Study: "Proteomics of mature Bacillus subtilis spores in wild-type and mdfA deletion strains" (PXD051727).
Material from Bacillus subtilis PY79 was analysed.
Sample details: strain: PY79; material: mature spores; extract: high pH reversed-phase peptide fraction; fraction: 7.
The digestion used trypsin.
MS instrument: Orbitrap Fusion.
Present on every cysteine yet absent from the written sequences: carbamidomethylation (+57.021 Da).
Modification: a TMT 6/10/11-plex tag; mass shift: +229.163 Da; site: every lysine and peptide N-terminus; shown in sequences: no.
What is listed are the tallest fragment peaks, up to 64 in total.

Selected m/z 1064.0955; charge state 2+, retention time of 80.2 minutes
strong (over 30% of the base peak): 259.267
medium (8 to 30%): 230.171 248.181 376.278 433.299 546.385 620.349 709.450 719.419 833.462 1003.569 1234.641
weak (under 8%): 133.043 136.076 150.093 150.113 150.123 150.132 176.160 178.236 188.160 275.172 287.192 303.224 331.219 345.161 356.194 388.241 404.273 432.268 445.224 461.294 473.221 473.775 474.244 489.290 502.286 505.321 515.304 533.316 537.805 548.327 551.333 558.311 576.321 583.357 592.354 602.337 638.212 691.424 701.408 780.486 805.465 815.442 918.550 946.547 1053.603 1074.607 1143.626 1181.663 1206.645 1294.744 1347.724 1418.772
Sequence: TTTSVNLGACLAYIGK
Confidence: 99%
Competing matches: none
Theoretical neutral mass: 2126.1811 Da
Matched intensity: 62%
Bond coverage: 15 of 15
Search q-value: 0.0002
Species: Bacillus subtilis
Explained peaks: 133.043 is immonium C(cam) | 136.076 is immonium Y | 230.171 is intact tag | 303.224 is a1 | 331.219 is b1 | 345.161 is internal-ACL | 356.194 is internal-NLGA | 376.278 is y1 | 404.273 is a2 | 432.268 is b2 | 433.299 is y2 | 505.321 is a3 | 515.304 is b3-H2O | 533.316 is b3 | 546.385 is y3 | 592.354 is a4 | 602.337 is b4-H2O | 620.349 is b4 | 691.424 is a5 | 701.408 is b5-H2O | 709.450 is y4 | 719.419 is b5 | 780.486 is y5 | 805.465 is a6 | 833.462 is b6 | 918.550 is a7 | 946.547 is b7 | 1003.569 is b8 | 1053.603 is y7 | 1074.607 is b9 | 1181.663 is y9 | 1206.645 is a10 | 1234.641 is b10 | 1294.744 is y10 | 1347.724 is b11 | 1418.772 is b12